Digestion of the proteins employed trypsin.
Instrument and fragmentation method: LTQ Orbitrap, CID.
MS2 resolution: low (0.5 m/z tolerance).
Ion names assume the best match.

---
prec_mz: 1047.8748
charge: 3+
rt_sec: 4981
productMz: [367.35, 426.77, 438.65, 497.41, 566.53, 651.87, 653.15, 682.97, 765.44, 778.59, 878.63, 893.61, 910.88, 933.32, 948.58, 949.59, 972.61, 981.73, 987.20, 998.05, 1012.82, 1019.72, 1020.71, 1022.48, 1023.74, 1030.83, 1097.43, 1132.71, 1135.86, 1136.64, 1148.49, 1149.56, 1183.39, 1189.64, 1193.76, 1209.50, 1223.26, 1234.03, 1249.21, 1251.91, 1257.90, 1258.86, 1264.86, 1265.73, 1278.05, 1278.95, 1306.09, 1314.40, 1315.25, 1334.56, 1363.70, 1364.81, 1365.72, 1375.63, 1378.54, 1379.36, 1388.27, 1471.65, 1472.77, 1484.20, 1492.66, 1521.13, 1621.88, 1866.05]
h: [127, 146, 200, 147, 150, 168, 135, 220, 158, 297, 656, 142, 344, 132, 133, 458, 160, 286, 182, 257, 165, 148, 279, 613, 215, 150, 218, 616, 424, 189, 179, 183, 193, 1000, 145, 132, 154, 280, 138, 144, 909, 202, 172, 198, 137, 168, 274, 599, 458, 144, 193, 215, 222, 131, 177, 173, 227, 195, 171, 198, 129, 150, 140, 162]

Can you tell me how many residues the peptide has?
Peptide length = 29 residues.

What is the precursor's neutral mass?
3140.603 Da, i.e. (m/z − 1.00728) × 3.

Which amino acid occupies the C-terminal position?
K, lysine.

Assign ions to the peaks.
1257.90 -> y23 2+, 878.63 -> b8, 1132.71 -> y21 2+, 1022.48 -> y9, 1314.40 -> y24 2+, 949.59 -> b9, 1135.86 -> y10, 778.59 -> y7, 981.73 -> y27 3+, 1020.71 -> b10, 1388.27 -> b26 2+, 1097.43 -> y20 2+, 1363.70 -> y25 2+, 1264.86 -> y11, 765.44 -> b7, 1223.26 -> b23-H2O 2+, 566.53 -> y5, 497.41 -> b5-H2O, 893.61 -> y8, 1621.88 -> y14, 933.32 -> y17 2+, 367.35 -> y3

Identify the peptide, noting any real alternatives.
- AQDTVLHLAAQEGSVEDLELEDVLKAGYK [almost certain, 99%]

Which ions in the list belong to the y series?
y3, y5, y7, y8, y9, y10, y11, y14, y17, y20, y21, y23, y24, y25 and y27.